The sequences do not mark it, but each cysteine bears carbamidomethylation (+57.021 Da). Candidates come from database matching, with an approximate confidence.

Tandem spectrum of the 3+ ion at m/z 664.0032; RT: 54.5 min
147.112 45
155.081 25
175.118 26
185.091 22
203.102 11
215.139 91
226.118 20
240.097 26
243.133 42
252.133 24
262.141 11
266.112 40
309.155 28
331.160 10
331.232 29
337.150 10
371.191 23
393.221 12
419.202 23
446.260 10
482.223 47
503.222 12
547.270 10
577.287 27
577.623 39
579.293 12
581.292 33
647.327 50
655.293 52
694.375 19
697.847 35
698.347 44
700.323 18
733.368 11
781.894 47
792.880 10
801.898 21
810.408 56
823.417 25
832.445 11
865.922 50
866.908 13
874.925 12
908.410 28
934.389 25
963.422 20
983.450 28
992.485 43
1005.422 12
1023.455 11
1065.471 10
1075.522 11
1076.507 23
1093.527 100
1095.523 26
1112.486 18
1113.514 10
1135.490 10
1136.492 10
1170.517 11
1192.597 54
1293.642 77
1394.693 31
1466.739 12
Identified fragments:
147.112 → y1 +K
331.232 → y3 +AL
446.260 → y4 +D
832.445 → y7 +TRE
992.485 → y8 +C
1093.527 → y9 +T
547.270 → y9^2
1192.597 → y10 +V
1293.642 → y11 +T
647.327 → y11^2
1394.693 → y12 +T
697.847 → y12^2
733.368 → y13^2 +A
781.894 → y14^2 +P
810.408 → y15^2 +G
243.133 → b2 +LE
371.191 → b3 +Q
1075.522 → y9-18
1076.507 → y9-17
801.898 → y15-17^2
865.922 → y16-17^2
215.139 → a2
155.081 → int GP
185.091 → int TT-18
203.102 → int TT
226.118 → int GPA
698.347 → y12^2 13C
Proposed peptides: {"LEQGPATTVTCTREDALK": "secure"}
Calculated mass: 1988.9837 Da
Error: +2.0 ppm
Explained intensity: 57%
Cleavages seen: 13 of 17
Protein match: Pyruvate dehydrogenase E1 component subunit alpha (MEDL_43508, A0A8S3THU1)
Neutral mass: 1988.988 Da
Residues whose order the peaks leave open: L1-E2, T12-E14, A16-L17

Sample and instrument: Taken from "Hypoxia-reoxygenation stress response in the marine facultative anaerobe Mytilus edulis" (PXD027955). The sample originates from Mytilus edulis. Experimental condition: material: digestive gland mitochondria; extract: phosphoprotein enrichment; treatment: hypoxia-reoxygenation (10 min anoxia, 15 min reoxygenation). Protein cleavage by trypsin. Data were collected on Q Exactive.